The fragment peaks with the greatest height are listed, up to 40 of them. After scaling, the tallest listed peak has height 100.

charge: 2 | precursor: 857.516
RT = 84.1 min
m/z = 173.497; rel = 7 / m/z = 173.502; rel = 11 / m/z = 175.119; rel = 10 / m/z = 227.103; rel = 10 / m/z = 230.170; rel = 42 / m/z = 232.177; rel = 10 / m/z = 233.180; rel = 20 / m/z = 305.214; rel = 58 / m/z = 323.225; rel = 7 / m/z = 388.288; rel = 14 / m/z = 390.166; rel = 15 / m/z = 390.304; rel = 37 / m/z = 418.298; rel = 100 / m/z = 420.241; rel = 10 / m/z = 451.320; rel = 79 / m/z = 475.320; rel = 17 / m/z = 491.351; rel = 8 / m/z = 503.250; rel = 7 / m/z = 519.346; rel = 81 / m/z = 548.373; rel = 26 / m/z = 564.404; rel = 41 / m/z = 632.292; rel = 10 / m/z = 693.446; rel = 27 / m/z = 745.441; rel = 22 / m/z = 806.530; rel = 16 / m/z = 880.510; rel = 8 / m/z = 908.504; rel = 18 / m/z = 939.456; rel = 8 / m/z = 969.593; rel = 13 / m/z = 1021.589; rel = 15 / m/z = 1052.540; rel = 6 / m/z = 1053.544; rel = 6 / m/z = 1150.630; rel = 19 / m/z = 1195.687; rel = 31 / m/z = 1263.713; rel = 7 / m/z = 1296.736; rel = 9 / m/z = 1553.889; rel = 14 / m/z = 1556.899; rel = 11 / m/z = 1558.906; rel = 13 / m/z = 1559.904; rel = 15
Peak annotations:
227.103 → int(PE)
305.214 → tag ion
390.166 → int(PEY)
390.304 → a1+
418.298 → b1+
451.320 → y1+
491.351 → a2+
503.250 → int(PEYL)
519.346 → b2+
564.404 → y2+
632.292 → int(PEYLE)
693.446 → y3+
745.441 → b4+
806.530 → y4+
880.510 → a5+
908.504 → b5+
969.593 → y5+
1021.589 → b6+
1150.630 → b7+
1195.687 → y7+
1263.713 → b8+
1296.736 → y8+
Call: [+304.2071]-LTPEYLELK[+304.2071] [very strong]
Mods: a TMTpro tag on the N-terminus and a TMTpro tag on K9
Elemental formula: C68[13C]14H134N12[15N]4O22
Share of listed intensity explained: 72%
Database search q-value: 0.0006
Protein: Erlin-1 (Erlin1, B1WBY7)
Order not fixed by the main ion series: P3-E4

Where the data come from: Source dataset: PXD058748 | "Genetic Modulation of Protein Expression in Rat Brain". The biological source of the sample is Rattus norvegicus. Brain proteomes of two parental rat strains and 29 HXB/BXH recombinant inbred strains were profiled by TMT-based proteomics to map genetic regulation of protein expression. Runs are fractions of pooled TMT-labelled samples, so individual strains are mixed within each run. Experimental condition: material: whole brain. Digest: trypsin. Data were collected with HCD fragmentation on Orbitrap Fusion.